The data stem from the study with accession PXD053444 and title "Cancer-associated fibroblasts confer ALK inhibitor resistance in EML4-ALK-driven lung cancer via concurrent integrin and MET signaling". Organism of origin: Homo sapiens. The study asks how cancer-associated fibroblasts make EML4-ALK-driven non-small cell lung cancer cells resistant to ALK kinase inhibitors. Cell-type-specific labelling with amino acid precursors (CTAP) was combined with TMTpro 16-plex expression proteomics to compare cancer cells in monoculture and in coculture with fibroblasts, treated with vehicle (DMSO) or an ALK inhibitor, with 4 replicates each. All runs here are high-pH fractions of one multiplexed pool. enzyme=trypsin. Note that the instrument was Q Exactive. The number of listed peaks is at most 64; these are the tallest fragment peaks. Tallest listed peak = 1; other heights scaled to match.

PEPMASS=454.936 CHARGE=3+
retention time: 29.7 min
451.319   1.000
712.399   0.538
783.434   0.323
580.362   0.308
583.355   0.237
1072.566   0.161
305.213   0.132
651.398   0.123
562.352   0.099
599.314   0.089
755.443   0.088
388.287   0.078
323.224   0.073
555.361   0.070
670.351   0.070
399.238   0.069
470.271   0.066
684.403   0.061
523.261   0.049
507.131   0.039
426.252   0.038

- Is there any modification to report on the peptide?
  Yes, the peptide bears a TMTpro tag on K9.

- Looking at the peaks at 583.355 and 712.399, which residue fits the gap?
  It works out to 129.044, which fits glutamate (E) (residue mass 129.043).

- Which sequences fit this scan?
  LERLAEAEK[TMTpro]
Conf.: very strong
Next best: -

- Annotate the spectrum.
  305.213 [tag ion]; 399.238 [b3]; 451.319 [y1]; 470.271 [int(ERLA)]; 555.361 [a5]; 562.352 [y2-H2O]; 580.362 [y2]; 583.355 [b5]; 651.398 [y3]; 684.403 [a6]; 712.399 [b6]; 755.443 [a7]; 783.434 [b7]

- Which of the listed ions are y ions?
  y1, y2 and y3.